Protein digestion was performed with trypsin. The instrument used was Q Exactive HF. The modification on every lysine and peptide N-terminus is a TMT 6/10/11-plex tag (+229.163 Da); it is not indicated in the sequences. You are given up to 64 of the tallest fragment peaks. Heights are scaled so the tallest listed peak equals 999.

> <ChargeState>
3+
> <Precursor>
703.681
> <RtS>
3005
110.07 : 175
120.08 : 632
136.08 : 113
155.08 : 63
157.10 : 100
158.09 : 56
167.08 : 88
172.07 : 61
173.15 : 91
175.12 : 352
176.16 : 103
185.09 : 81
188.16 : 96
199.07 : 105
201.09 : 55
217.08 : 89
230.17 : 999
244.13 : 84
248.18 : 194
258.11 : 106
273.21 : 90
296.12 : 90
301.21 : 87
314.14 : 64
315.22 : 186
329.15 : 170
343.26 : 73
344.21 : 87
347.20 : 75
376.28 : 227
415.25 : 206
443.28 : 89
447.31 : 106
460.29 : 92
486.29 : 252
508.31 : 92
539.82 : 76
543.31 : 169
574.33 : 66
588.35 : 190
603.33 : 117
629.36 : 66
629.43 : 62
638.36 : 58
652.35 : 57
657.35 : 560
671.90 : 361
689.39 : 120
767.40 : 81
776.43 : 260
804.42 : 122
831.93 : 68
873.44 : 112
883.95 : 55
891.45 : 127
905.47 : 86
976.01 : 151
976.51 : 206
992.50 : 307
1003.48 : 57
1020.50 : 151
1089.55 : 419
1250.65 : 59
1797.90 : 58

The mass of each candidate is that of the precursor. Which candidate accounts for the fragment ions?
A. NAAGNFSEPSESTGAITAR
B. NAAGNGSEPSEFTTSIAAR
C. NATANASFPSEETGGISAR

Choice A, NAAGNFSEPSESTGAITAR. In terms of matched b and y ions, the counts are 17 for A, 6 for B and 3 for C.

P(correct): 99%
Interpreted peaks: imm. F 120.08, internal PS-CO 157.10, y1-NH3+ 158.09, internal PS-H2O 167.08, internal GN 172.07, y1+ 175.12, internal PS 185.09, internal SE-H2O 199.07, internal SE 217.08, whole tag 230.17, internal SEP-H2O 296.12, internal SEP 314.14, b1+ 344.21, y3+ 347.20, b2+ 415.25, y4+ 460.29, b3+ 486.29, b4+ 543.31, y6+ 588.35, a5+ 629.36, b5+ 657.35, y7+ 689.39, y8+ 776.43, b6+ 804.42, b7-H2O+ 873.44, b7+ 891.45, y9+ 905.47, y10+ 992.50, b8+ 1020.50, y11+ 1089.55